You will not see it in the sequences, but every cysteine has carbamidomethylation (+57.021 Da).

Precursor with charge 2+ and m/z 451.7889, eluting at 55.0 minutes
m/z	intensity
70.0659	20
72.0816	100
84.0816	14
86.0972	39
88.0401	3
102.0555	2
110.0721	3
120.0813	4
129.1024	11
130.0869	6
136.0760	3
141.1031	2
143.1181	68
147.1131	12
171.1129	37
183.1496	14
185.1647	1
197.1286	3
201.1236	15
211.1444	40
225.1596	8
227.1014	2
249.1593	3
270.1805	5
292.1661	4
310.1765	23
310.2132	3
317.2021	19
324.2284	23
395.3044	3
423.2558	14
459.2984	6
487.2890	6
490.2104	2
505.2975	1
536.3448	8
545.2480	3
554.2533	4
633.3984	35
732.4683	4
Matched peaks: 70.0659 -> imm. P; 72.0816 -> imm. V; 84.0816 -> imm. K-17; 86.0972 -> imm. L/I; 129.1024 -> y1-18; 130.0869 -> y1-17; 136.0760 -> imm. Y; 143.1181 -> a2; 147.1131 -> y1; 171.1129 -> b2; 183.1496 -> int(PL-28); 197.1286 -> int(VP); 211.1444 -> int(PL); 270.1805 -> b3; 292.1661 -> y2-18; 310.1765 -> y2; 310.2132 -> int(LVP); 317.2021 -> y5^2; 324.2284 -> int(PLI); 423.2558 -> y3; 487.2890 -> int(PLIY); 536.3448 -> y4; 633.3984 -> y5; 732.4683 -> y6
Putative peptide: GLVPLIYK (confidence 0.99)
Mods: none; Molecular formula: C45H75N9O10; Precursor error: -0.5 ppm; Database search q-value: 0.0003; Neutral mass: 901.563 Da; Order not fixed by the main ion series: G1-L2

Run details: In terms of species, the sample is from Drosophila melanogaster. Digestion of the proteins employed trypsin. The fragmentation method was HCD, and the measurements were made on Q Exactive HF.